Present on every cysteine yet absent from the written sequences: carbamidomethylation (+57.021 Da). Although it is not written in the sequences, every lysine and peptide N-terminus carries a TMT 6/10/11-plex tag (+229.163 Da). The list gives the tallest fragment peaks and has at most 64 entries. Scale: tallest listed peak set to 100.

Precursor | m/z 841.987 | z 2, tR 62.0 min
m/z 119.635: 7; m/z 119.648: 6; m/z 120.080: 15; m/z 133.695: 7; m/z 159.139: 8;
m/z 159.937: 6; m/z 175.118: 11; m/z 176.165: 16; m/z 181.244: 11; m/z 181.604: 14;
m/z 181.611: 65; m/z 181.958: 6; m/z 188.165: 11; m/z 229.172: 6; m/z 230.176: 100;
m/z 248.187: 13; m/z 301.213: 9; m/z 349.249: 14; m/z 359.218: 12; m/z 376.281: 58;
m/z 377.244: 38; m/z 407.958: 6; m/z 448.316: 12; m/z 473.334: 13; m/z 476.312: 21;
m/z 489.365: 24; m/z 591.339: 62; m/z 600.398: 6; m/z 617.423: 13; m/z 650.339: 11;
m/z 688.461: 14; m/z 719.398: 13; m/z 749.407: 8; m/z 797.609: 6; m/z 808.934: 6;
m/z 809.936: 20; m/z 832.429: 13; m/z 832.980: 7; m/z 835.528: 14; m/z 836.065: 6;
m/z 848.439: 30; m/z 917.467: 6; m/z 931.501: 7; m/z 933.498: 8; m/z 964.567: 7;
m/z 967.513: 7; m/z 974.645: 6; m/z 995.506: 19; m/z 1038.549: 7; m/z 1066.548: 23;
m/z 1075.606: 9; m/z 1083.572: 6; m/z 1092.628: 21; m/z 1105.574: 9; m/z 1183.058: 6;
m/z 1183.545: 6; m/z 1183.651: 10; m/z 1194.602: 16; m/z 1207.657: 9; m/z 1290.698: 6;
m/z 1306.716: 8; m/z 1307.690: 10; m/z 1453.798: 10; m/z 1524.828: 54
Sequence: FVDQEFAQIK
Assignment confidence: 99%
Mods: only the fixed ones; Molecular formula: C73[13C]8H125N15[15N]2O21; Calculated mass: 1681.9445 Da; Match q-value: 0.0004; Organism: Escherichia coli; Neutral mass: 1681.959 Da; Specificity: one end was not made by the enzyme
Fragment ions: 120.080 (Imm-F); 349.249 (a1); 376.281 (y1); 377.244 (b1); 448.316 (a2); 476.312 (b2); 489.365 (y2); 591.339 (b3); 600.398 (y3-17); 617.423 (y3); 688.461 (y4); 719.398 (b4); 832.980 (p-18^2); 835.528 (y5); 848.439 (b5); 964.567 (y6); 967.513 (a6); 995.506 (b6); 1038.549 (a7); 1066.548 (b7); 1075.606 (y7-17); 1092.628 (y7); 1194.602 (b8); 1207.657 (y8); 1306.716 (y9); 1307.690 (b9)

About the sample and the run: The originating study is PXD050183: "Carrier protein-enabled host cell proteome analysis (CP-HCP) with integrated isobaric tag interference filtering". Species of origin: Escherichia coli. Experimental condition: strain: DH5-alpha; material: cell lysate digest; medium: LB broth. Protein cleavage by trypsin. Measured on Orbitrap Fusion (HCD).